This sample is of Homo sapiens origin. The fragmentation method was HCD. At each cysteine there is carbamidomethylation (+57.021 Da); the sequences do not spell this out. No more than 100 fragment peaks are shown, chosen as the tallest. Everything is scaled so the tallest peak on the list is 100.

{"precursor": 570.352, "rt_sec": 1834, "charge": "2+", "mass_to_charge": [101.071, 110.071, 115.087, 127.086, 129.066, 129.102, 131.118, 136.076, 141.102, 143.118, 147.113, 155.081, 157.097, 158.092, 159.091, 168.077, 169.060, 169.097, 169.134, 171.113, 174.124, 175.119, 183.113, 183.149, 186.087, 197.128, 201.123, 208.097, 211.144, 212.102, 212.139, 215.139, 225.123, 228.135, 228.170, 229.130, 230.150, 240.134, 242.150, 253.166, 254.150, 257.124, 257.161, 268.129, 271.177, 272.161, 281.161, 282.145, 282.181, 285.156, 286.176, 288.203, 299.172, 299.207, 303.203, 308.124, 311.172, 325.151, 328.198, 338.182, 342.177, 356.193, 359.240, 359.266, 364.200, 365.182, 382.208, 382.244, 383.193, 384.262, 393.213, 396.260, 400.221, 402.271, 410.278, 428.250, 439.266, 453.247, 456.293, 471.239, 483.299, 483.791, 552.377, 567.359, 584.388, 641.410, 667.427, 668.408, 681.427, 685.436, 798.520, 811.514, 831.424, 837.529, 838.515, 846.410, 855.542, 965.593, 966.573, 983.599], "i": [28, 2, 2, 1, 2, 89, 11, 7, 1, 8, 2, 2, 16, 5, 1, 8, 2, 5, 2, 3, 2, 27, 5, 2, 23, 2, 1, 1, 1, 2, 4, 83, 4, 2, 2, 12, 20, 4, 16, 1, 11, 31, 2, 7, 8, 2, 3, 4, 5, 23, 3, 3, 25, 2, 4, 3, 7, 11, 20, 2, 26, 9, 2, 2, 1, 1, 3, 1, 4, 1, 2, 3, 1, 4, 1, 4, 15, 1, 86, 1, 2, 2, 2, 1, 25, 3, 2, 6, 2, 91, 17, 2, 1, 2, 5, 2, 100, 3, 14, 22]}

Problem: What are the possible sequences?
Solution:
- (carb)-IQGITKPAIR - 0.99

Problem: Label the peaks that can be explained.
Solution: 175.119 y1 | 288.203 y2 | 359.240 y3 | 456.293 y4 | 584.388 y5 | 685.436 y6 | 798.520 y7 | 855.542 y8 | 983.599 y9 | 157.097 b1 | 285.156 b2 | 342.177 b3 | 158.092 y1-NH3 | 271.177 y2-NH3 | 439.266 y4-NH3 | 567.359 y5-NH3 | 667.427 y6-H2O | 668.408 y6-NH3 | 837.529 y8-H2O | 838.515 y8-NH3 | 966.573 y9-NH3 | 483.791 y9-NH3^2 | 268.129 b2-NH3 | 325.151 b3-NH3 | 129.102 a1 | 257.161 a2 | 141.102 int. PA-CO | 143.118 int. GI-CO | 169.097 int. PA | 171.113 int. GI | 186.087 int. QG | 197.128 int. IT-H2O | 212.139 int. TK-H2O | 215.139 int. IT | 230.150 int. TK | 254.150 int. GIT-H2O | 272.161 int. GIT | 282.181 int. PAI | 299.172 int. QGI | 400.221 int. QGIT | 410.278 int. KPAI | 101.071 Imm-Q

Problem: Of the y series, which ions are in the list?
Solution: y1, y2, y3, y4, y5, y6, y7, y8 and y9.